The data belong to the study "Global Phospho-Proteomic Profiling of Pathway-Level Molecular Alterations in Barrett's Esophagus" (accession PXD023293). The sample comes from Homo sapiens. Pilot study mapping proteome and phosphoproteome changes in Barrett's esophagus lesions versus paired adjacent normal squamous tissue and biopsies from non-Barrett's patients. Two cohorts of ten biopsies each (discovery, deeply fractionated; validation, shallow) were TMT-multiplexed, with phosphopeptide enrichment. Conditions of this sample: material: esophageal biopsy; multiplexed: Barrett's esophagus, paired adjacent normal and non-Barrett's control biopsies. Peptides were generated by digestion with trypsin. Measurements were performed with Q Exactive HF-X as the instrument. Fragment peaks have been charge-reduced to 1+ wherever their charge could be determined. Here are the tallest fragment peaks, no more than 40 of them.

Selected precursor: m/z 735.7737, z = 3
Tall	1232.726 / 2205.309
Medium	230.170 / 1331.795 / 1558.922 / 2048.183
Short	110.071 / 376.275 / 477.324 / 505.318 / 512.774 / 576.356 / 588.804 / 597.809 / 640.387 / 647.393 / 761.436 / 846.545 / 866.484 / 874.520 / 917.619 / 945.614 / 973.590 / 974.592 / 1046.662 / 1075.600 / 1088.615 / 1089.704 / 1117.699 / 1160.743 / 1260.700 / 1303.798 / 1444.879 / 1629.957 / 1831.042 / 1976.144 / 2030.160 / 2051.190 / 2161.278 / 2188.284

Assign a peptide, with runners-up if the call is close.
{"[TMT6plex]-SATK[TMT6plex]VTADVINAAEK[TMT6plex]": "99%"}

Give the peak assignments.
230.170 = tag ion; 376.275 = y1; 505.318 = y2; 576.356 = y3; 647.393 = y4; 761.436 = y5; 846.545 = b4; 874.520 = y6; 917.619 = a5; 945.614 = b5; 973.590 = y7; 974.592 = y7 isotope; 1046.662 = b6; 1088.615 = y8; 1089.704 = a7; 1117.699 = b7; 1232.726 = b8; 1260.700 = y10; 1303.798 = a9; 1331.795 = b9; 1444.879 = b10; 1558.922 = b11; 1629.957 = b12; 2205.309 = parent

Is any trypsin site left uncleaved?
1, located after K4.